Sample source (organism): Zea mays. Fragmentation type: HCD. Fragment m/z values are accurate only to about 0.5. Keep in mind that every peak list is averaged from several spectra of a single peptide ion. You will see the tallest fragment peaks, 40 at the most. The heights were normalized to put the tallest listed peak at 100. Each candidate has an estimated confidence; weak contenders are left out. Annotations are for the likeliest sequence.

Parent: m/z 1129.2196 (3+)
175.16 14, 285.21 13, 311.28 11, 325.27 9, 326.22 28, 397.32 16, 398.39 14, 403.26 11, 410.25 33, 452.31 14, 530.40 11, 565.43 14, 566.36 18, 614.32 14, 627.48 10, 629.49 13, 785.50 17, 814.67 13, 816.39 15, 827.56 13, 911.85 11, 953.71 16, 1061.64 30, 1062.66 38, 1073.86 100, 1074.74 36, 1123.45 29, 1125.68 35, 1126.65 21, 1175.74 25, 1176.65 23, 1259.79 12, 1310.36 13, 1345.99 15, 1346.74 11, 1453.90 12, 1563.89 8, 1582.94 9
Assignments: 410.25 -> b3, 614.32 -> b5, 629.49 -> y6, 785.50 -> y7, 816.39 -> b7, 911.85 -> y15²⁺, 1062.66 -> y9, 1073.86 -> y18²⁺, 1175.74 -> y10, 1176.65 -> y10+i, 1563.89 -> b14 or y13-H2O, 1582.94 -> b27-H2O²⁺
Match: M(ox)DFGM(ox)SDPDLVPLIIQENYINYRPNTIGK 0.90
Theoretical neutral mass: 3384.6370 Da
Intensity explained: 41%
Bond coverage: 9 of 28
Order not fixed by the main ion series: M1-F3, G4-M5, S6-D7, P8-V11, P12-I14, I15-Y19, N21-Y22, P24-K29